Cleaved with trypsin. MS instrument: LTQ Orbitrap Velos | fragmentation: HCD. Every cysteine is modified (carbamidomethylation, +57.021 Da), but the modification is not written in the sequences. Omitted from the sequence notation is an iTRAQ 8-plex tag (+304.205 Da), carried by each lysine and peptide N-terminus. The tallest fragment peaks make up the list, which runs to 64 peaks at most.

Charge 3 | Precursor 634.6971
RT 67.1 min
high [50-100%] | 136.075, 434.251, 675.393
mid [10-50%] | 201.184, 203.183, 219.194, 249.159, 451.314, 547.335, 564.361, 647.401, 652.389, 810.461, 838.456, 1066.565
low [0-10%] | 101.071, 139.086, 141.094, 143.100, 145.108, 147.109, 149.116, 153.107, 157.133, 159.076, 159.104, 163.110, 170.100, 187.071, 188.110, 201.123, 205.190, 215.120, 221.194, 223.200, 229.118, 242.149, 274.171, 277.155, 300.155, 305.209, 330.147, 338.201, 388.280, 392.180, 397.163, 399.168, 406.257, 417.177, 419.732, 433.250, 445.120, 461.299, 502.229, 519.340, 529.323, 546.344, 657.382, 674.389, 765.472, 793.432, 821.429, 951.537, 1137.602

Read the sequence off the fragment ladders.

With m/z 634.6971 and charge 3+, the precursor has a neutral mass of 1901.069 Da.

Here is the y series, read from the C-terminus and starting from water plus a proton (19.018):
y1 451.314: +432.296 = K(+304.21)
y3 652.389: +201.075 = tentatively N + S, order unknown
y4 765.472: +113.083 = L/I
Difference between MH+ and the last y ion: 1136.60 = a gap, not read here

Beginning at a proton (1.007), read the b ions from the N-terminus:
b1 434.251: +433.244 = E with the terminal +304.21
b2 547.335: +113.084 = L/I
b3 675.393: +128.058 = Q
b4 838.456: +163.063 = Y
b5 951.537: +113.081 = L/I
b6 1066.565: +115.028 = D
b7 1137.602: +71.037 = A

From these steps alone: ELQYLDAL[201.075]K. Any L could be I.

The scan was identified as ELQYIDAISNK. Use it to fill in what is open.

201.075 = SN (calculated 201.075)
The whole peptide comes to 1901.072 Da, against 1901.069 measured.

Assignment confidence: secure, 99%
Peak identities:
- Imm-Q, 101.071
- Imm-Y, 136.075
- int(DA-CO), 159.076
- int(DA), 187.071
- int(IS), 201.123
- int(ID), 229.118
- int(LQ), 242.149
- int(YI-CO), 249.159
- int(YI), 277.155
- int(IDA), 300.155
- cleaved tag, 305.209
- int(YID), 392.180
- a1, 406.257
- b1, 434.251
- y1, 451.314
- a2, 519.340
- b2-H2O, 529.323
- b2, 547.335
- a3, 647.401
- y3, 652.389
- b3-H2O, 657.382
- b3, 675.393
- y4, 765.472
- a4, 810.461
- b4-NH3, 821.429
- b4, 838.456
- b5, 951.537
- b6, 1066.565
- b7, 1137.602